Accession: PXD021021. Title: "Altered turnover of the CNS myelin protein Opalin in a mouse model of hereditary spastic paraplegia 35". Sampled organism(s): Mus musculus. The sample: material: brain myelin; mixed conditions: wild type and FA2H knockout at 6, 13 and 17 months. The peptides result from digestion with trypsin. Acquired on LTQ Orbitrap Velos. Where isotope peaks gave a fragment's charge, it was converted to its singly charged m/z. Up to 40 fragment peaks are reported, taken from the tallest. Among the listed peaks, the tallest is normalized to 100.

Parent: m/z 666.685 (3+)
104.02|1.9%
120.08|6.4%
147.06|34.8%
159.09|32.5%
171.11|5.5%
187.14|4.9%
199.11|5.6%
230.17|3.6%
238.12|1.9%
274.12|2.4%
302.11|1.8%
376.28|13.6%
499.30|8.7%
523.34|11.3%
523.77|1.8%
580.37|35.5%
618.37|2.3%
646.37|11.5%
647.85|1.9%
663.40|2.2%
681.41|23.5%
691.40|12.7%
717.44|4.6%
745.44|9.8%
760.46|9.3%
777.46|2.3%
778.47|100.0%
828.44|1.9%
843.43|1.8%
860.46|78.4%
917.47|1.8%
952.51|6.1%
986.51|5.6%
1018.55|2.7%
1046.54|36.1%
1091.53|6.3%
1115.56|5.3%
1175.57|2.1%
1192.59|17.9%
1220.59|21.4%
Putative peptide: RTIQFVDWC[Propionamide]PTGFK[TMT6plex] 99%
Modifications: propionamide on C9 and a TMT 6/10/11-plex tag on K14 | Formula: C90[13C]4H141N22[15N]O23S | Calculated monoisotopic mass: 1997.0396 Da | Matched intensity: 85% | Bonds covered: 10 of 13 | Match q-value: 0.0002 | Observed mass: 1997.033 Da
What each peak is:
ion	m/z
immonium F	120.08
immonium W	159.09
PT-CO internal	171.11
PT internal	199.11
cleaved tag	230.17
DW-CO internal	274.12
DW internal	302.11
y1+	376.28
b4+	499.30
y2+	523.34
b8++	523.77
y3+	580.37
a5+	618.37
b5+	646.37
y4-H2O+	663.40
y4+	681.41
a6+	717.44
b6+	745.44
y5-H2O+	760.46
y5+	778.47
b7-NH3+	843.43
b7+	860.46
y6+	952.51
a8+	1018.55
b8+	1046.54
a9+	1192.59
b9+	1220.59